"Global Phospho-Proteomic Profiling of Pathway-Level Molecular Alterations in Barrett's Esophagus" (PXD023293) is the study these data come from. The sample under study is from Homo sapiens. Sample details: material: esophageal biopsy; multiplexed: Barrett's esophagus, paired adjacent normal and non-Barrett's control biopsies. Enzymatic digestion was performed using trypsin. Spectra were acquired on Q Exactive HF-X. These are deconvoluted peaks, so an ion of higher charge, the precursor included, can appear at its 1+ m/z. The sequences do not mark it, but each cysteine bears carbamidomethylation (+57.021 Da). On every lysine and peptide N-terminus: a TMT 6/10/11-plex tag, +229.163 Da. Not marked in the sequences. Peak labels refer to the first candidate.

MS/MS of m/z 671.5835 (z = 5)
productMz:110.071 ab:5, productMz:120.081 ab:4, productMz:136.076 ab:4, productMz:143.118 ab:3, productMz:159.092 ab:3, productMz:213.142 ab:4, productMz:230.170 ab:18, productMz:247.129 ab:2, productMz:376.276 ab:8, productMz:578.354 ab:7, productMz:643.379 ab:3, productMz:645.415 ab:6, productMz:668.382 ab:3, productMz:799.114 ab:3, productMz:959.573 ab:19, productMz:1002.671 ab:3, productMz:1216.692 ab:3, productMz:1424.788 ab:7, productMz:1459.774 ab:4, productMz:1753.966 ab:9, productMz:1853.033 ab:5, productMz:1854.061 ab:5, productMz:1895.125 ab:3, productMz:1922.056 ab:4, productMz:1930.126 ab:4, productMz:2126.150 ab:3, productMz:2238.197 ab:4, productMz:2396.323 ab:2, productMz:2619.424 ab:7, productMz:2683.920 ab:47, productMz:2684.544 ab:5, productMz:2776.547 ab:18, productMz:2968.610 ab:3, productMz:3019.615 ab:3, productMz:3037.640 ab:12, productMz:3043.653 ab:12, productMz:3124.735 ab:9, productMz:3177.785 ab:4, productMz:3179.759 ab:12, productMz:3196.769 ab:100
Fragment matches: imm(W) (159.09), cleaved tag (230.17), y1 (376.28), y3 (578.35), y15(3+) (799.11), b4 (959.57), b6 (1216.69), y9 (1424.79), b8 (1459.77), y11 (1895.13), b10 (1930.13), b16 (2776.55)
Best match: AKWDAWNELKGTSKEDAMK [fairly confident, 90%]
Modifications: only the fixed ones
Molecular formula: C137[13C]20H250N31[15N]5O41S
Calculated monoisotopic mass: 3352.8828 Da
Error: -0.5 ppm
Share of listed intensity explained: 26%
Bonds covered: 6 of 18
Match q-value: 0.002
Source protein: Acyl-CoA-binding protein (DBI, P07108)
Position in protein: 54-72
Stretches of unproven order: A1-D4, A5-W6, N7-E8, L9-K10, G11-D16, A17-M18